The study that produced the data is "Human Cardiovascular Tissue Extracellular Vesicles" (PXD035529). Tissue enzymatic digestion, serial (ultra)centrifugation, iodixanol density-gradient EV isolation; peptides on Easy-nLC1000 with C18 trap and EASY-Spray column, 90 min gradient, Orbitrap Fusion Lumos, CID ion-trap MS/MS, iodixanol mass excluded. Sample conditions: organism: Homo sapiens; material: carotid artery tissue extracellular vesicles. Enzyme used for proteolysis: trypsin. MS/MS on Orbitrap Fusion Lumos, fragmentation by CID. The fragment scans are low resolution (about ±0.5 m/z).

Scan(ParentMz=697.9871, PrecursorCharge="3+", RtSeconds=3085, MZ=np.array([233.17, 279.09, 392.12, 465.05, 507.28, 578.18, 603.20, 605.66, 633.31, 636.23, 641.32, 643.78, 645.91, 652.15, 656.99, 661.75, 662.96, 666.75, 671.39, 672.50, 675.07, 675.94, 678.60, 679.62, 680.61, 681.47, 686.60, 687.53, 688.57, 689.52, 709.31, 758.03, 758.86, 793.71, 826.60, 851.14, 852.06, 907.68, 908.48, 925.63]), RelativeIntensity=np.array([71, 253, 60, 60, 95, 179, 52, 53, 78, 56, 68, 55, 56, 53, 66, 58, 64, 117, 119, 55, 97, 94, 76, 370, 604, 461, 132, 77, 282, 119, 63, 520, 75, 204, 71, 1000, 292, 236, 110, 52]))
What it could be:
1. M(diox)DIDAPDVDVHGPDWHLK | 40%
Fragment assignments:
851.14: y15++
758.03: y13++
279.09: b2
907.68: y16++
793.71: y14++
578.18: b5
675.07: b6
507.28: b4
709.31: y12++
392.12: b3
652.15: y11++